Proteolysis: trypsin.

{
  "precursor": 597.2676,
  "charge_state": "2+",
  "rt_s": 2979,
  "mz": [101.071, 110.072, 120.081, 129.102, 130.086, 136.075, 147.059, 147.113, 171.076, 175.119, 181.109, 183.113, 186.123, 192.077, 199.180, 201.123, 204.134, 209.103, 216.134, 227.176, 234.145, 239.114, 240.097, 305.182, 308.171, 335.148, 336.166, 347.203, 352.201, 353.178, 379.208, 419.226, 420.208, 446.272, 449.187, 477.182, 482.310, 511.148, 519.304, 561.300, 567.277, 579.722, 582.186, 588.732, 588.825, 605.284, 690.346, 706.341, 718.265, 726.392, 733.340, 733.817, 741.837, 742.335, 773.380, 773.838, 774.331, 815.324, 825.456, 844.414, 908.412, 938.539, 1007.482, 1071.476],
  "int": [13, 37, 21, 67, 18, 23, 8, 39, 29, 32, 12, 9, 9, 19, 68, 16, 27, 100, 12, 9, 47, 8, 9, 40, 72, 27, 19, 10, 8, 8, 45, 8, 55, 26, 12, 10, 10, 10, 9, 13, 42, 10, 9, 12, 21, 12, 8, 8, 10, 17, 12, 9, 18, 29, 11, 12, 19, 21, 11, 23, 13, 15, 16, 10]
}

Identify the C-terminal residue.
Lysine, K.

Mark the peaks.
110.072 (immonium H), 120.081 (immonium F), 129.102 (y1-H2O), 130.086 (y1-NH3), 147.113 (y1), 181.109 (a2), 209.103 (b2), 216.134 (y2-H2O), 234.145 (y2), 305.182 (y3), 308.171 (b3), 379.208 (b4), 420.208 (y4), 511.148 (int. PC[+47.9847]FD), 567.277 (y5), 582.186 (int. PC[+47.9847]FDA), 718.265 (y6), 774.331 (b7), 815.324 (y7)

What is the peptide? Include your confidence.
AHVAPC[+47.9847]FDASK - strong

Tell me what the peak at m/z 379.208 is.
mz=379.208; ion=b4; description=the first 4 residues (AHVA), charge 1+